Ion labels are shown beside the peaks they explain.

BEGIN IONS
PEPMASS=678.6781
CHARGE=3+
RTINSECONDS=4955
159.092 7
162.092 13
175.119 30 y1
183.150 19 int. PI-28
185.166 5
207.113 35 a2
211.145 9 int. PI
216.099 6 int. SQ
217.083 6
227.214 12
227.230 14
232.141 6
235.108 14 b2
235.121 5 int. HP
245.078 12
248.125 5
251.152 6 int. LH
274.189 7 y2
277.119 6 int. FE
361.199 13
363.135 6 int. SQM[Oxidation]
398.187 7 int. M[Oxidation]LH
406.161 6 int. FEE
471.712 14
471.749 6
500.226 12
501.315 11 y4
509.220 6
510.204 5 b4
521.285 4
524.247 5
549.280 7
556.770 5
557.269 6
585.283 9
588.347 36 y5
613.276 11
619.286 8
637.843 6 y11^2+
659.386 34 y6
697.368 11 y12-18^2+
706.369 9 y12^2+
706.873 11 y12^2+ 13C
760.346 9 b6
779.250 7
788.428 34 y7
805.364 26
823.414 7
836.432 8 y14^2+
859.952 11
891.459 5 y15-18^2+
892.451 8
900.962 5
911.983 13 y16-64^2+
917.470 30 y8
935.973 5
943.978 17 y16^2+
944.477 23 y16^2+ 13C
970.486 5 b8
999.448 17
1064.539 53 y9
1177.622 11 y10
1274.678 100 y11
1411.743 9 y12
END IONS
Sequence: FSQM[Oxidation]LHPIFEEASNIVR
Match confidence: secure, 99%
Modified residues: oxidation on M4
Molecular formula: C91H140N24O27S
Theoretical neutral mass: 2033.0040 Da
Matched intensity: 69%
Protein's organism: Danio rerio
Observed mass: 2033.012 Da

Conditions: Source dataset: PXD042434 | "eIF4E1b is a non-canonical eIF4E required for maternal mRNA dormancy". The sample was obtained from Danio rerio. enzyme=trypsin. Fragmentation used: HCD.